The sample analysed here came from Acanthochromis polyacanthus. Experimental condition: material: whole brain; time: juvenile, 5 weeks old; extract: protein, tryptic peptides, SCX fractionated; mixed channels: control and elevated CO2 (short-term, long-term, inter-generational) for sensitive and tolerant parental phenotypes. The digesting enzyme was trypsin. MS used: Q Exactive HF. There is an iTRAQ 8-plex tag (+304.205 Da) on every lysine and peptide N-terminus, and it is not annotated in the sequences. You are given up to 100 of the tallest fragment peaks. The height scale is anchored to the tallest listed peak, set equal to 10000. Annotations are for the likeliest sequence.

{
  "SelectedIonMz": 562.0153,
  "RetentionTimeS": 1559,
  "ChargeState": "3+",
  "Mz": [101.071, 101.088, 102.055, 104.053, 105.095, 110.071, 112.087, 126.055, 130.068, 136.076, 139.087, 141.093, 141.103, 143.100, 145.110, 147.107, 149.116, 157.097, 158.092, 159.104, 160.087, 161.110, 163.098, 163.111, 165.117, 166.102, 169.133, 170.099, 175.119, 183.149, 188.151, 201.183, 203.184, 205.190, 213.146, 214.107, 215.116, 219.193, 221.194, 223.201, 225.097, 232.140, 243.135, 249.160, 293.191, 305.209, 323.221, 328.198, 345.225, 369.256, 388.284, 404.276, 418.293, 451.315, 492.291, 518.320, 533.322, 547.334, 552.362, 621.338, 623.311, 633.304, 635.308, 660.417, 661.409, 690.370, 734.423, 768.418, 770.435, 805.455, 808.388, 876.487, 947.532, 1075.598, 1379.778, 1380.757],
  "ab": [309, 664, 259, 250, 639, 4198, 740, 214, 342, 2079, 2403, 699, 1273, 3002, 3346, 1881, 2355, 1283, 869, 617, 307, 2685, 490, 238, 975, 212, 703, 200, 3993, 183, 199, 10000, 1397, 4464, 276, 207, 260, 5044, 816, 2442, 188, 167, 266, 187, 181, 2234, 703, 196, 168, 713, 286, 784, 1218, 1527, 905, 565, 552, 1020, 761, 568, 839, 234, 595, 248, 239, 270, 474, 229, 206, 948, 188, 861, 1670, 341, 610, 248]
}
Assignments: y1 +R = 175.119, y2 +G = 232.140, y3 +L = 345.225, y4 +F = 492.291, y5 +E = 621.338, y6 +L = 734.423, y7 +A = 805.455, y8 +A = 876.487, y9 +A = 947.532, b1^2 +K = 369.256, y1-17 = 158.092, y2-17 = 215.116, y3-17 = 328.198, b7-18^2 = 661.409, imm. E = 102.055, imm. R-17 = 112.087
Ranking:
#1 KAAALEFLGR [90%]
Mods: only the fixed ones | Formula: C63[13C]14H130N20[15N]2O19 | Theoretical neutral mass: 1683.0293 Da | Mass error: -3.1 ppm | Share of listed intensity explained: 16% | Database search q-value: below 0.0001 | Residues whose order the peaks leave open: none